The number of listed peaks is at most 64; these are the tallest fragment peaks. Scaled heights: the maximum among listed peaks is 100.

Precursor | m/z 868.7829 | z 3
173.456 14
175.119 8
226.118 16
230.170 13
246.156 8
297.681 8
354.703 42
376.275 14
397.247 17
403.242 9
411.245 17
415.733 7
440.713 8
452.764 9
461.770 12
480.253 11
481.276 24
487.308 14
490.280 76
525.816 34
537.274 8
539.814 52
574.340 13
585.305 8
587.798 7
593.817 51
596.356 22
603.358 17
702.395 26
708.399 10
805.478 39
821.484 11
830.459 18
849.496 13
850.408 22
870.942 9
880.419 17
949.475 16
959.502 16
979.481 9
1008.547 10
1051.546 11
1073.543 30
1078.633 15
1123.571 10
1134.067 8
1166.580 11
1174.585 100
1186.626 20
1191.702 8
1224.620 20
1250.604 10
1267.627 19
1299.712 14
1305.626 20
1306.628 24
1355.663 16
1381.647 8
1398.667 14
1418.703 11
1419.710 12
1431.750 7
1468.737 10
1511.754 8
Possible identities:
1. [TMT6plex]-GSLSQQENLLMPQVFQAEEAR [0.99]
Elemental formula: C109[13C]4H183N30[15N]O37S
Theoretical neutral mass: 2603.3216 Da
Mass error: +2.0 ppm
Cleavages seen: 13 of 20
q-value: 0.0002
Protein: Radial spoke head protein 6 homolog A (RSPH6A, Q9H0K4)
Position in protein: 61-81
Organism: Homo sapiens
Stretches of unproven order: G1-L3, P12-Q13, F15-E19
Peak identities: 175.119 -> y1, 246.156 -> y2, 850.408 -> y7, 949.475 -> y8, 1174.585 -> y10, 587.798 -> y10^2+, 1305.626 -> y11, 1418.703 -> y12, 487.308 -> b3, 574.340 -> b4, 702.395 -> b5, 830.459 -> b6, 959.502 -> b7, 1073.543 -> b8, 1186.626 -> b9, 1299.712 -> b10, 230.170 -> tag ion, 1306.628 -> y11 isotope, 1419.710 -> y12 isotope

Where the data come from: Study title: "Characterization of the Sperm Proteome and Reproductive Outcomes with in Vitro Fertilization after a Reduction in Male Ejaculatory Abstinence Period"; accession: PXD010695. Material from Homo sapiens was analysed. Experimental condition: material: sperm from semen; clinical group: normal. Protein cleavage by trypsin. Instrument: Orbitrap Fusion; fragmentation: HCD.